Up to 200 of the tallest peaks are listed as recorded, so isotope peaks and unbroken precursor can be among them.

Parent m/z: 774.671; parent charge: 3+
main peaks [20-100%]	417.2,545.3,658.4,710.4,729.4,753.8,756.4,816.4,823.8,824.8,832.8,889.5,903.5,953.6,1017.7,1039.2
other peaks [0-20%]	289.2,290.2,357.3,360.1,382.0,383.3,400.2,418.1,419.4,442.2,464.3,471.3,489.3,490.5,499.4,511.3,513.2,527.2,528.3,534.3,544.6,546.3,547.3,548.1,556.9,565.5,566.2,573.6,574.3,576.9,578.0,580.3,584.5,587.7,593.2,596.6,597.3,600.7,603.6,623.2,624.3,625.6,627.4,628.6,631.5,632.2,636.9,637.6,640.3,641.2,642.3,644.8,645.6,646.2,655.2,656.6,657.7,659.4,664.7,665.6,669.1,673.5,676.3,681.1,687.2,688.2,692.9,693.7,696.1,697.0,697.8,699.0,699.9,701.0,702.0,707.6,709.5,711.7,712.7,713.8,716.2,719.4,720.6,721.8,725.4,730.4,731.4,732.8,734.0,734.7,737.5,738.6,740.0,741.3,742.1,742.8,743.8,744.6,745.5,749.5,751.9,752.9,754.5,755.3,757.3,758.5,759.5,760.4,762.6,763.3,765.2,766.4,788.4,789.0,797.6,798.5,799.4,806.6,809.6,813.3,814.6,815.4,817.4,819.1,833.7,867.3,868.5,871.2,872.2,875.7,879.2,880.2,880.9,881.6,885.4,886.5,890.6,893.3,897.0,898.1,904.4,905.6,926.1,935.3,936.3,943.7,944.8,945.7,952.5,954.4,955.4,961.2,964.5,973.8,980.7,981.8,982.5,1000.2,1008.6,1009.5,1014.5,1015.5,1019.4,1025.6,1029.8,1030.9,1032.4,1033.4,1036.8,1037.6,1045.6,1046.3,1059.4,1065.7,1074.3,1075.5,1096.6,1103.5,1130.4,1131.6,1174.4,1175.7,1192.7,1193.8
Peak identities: y3 +GGR (289.2) | y4 +A (360.1) | y5 +G (417.2) | y6 +Q (545.3) | y7 +L (658.4) | y8 +A (729.4) | y9 +S (816.4) | y10 +S (903.5) | y11 +E (1032.4) | y14^2 +C[Propionamide]AC[Carbamidomethyl] (719.4) | y19^2 (1039.2) | b6 (756.4) | b7 +E (885.4) | b8 +C[Propionamide] (1059.4) | b9 +A (1130.4) | b10^2 +C[Carbamidomethyl] (646.2) | b11^2 +E (710.4) | b12^2 +S (753.8) | b13^2 +S (797.6) | b14^2 +A (832.8) | b15^2 +L (889.5) | b16^2 +Q (953.6) | b18^2 +GA (1017.7) | b19^2 +G (1046.3) | y6-NH3 (528.3) | b14-H2O^2 (823.8) | b18-H2O^2 (1008.6) | b15-NH3^2 or b15-H2O^2 (880.9) | y5 iso1 (418.1) | y6 iso1 (546.3) | y7 iso1 (659.4) | y8 iso1 (730.4) | y9 iso1 (817.4) | b7 iso1 (886.5) | y10 iso1 (904.4) | y11 iso1 (1033.4)
ID: MNPRQEEC[Propionamide]AC[Carbamidomethyl]ESSALQGAGGR (probable, 90%)
Modified residues: propionamide on C8 and carbamidomethylation on C10 | Backbone bonds with an ion: 15 of 20 | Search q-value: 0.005 | Protein: Protrudin (Zfyve27, Q3TXX3) | Position in protein: 239-259 | Species: Mus musculus | Measured neutral mass: 2320.991 Da | Stretches of unproven order: M1-N2, P3-E6, G20-R21

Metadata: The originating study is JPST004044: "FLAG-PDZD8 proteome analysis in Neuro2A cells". The material is from Mus musculus. FLAG immunopurification from whole cell extracts, SDS-PAGE with silver staining, shotgun LC-MS/MS on an LTQ Orbitrap. Sample conditions: strain: Neuro2A; material: cells; extract: FLAG immunoprecipitate. For digestion, trypsin was used. Measurements were performed with LTQ Orbitrap as the instrument. MS2 resolution: low (0.5 m/z tolerance).